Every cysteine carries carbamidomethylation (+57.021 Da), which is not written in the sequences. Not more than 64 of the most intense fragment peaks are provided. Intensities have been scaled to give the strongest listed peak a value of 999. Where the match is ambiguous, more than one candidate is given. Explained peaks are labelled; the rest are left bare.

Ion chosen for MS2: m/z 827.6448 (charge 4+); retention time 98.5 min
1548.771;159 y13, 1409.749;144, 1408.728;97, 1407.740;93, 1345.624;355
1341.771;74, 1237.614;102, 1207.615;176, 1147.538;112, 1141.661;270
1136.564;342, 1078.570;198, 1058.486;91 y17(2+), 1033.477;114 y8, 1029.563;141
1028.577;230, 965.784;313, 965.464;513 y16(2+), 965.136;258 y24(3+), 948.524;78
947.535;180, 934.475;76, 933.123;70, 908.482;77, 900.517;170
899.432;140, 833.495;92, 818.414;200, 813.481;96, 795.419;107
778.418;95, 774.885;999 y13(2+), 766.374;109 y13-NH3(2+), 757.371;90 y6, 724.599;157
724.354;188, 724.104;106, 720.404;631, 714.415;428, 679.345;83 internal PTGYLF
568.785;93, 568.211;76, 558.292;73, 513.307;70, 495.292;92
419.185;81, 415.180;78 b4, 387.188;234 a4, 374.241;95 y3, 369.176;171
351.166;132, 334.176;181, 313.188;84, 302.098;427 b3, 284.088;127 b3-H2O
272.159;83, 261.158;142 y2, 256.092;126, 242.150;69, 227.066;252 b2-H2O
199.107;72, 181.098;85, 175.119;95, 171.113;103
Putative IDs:
#1 EDGLPTGYLFVWHEDPPAHLFEHMDLNK 90%
Modifications: none
Chemical formula: C153H215N37O44S
Precursor mass error: +1.7 ppm
Backbone bonds with an ion: 9 of 27
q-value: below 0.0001
Protein match: Peptidyl-prolyl cis-trans isomerase FKBP10 (FKBP10, Q2HJ89)
Location: 487-514
Residues the ladder does not order: E1-G3, P5-V11, H13-D15, P16-L20, F21-E22, H23-D25, N27-K28
Probably mixed in: SVFLEMNIPYSVVR (2+), giving y1 175.119 | b3 334.176 | y6 720.404 | y7 833.495 | b8 934.475 | y8 947.535 | y9 1078.570 | y10 1207.615

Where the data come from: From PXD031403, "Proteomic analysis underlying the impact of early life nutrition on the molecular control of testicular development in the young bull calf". The sample was prepared from Bos taurus. Proteolysis: trypsin. The instrument was Q Exactive, and the fragmentation method was HCD.